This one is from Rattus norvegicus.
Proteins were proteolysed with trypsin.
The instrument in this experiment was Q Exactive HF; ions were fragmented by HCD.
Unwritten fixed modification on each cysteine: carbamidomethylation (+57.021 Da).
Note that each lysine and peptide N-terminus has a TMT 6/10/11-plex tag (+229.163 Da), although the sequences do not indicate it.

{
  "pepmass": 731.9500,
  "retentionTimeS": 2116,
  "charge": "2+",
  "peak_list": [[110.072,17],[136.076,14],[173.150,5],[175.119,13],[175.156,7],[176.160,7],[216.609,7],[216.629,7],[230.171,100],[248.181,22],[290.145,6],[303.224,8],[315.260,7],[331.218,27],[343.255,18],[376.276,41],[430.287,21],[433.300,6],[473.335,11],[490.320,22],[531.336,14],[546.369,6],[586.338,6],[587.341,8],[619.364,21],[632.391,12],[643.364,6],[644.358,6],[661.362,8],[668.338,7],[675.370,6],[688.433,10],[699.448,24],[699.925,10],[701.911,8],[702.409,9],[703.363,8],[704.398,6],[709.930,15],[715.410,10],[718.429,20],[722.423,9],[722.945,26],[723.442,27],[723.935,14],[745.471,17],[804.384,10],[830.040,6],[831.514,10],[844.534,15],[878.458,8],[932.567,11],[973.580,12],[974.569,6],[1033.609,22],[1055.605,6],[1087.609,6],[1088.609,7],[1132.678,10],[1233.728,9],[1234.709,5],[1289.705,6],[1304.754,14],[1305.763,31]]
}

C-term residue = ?
Lysine (K).

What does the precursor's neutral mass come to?
Subtract 1.00728 from the m/z and multiply the result by 2: 1461.885 Da.

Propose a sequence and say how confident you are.
TVTTLVENK (very high)

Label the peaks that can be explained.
[(230.17, "cleaved tag"), (303.22, "a1"), (331.22, "b1"), (376.28, "y1"), (430.29, "b2"), (490.32, "y2"), (531.34, "b3"), (619.36, "y3"), (718.43, "y4"), (722.95, "p-H2O++"), (723.44, "p-NH3++"), (745.47, "b5"), (831.51, "y5"), (844.53, "b6"), (932.57, "y6"), (973.58, "b7"), (1033.61, "y7"), (1087.61, "b8"), (1088.61, "b8 M+1"), (1132.68, "y8")]

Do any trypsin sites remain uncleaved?
It has none.

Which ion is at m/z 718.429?
The peak at m/z 718.429 is y4: the last 4 residues (VENK), charge 1+.

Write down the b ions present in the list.
b1, b2, b3, b5, b6, b7 and b8.

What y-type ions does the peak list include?
y1, y2, y3, y4, y5, y6, y7 and y8.